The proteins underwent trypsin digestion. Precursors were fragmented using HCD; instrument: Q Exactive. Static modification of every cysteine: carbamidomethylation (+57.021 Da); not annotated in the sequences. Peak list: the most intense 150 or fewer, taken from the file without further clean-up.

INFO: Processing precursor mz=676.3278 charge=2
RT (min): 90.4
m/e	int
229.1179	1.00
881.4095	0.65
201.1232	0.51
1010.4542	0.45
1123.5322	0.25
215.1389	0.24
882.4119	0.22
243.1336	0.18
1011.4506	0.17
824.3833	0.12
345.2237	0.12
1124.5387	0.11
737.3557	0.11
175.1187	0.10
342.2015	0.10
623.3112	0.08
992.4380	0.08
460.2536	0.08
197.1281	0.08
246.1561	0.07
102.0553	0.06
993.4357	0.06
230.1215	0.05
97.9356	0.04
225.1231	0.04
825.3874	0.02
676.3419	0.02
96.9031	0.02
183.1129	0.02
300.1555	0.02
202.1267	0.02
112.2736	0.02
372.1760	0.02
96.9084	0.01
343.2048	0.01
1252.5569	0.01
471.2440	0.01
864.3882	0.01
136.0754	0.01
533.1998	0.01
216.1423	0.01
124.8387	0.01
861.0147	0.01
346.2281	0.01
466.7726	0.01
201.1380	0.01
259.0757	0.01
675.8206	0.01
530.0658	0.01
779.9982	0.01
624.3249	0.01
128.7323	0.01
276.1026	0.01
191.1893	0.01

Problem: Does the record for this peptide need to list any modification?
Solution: Reportable modification: yes; deamidation on Q2.

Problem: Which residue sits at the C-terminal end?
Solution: R = arginine.

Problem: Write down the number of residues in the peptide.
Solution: A total of 12 residues.

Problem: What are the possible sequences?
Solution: VQ(+0.98)IEGSNYDVAR (confidence 0.99)

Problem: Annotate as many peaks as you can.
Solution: 175.1187 y1; 246.1561 y2; 345.2237 y3; 460.2536 y4; 623.3112 y5; 737.3557 y6; 824.3833 y7; 881.4095 y8; 1010.4542 y9; 1123.5322 y10; 229.1179 b2; 342.2015 b3; 471.2440 b4; 864.3882 y8-17; 992.4380 y9-18; 201.1232 a2; 215.1389 Q(+0.98)I-28 internal; 243.1336 Q(+0.98)I internal; 300.1555 IEG internal; 372.1760 Q(+0.98)IE internal; 102.0553 imm(E); 136.0754 imm(Y); 202.1267 a2+i; 216.1423 Q(+0.98)I-28 internal+i; 230.1215 b2+i; 343.2048 b3+i; 346.2281 y3+i; 825.3874 y7+i; 882.4119 y8+i; 993.4357 y9-18+i; 1011.4506 y9+i; 1124.5387 y10+i

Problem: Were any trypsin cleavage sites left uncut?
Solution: No.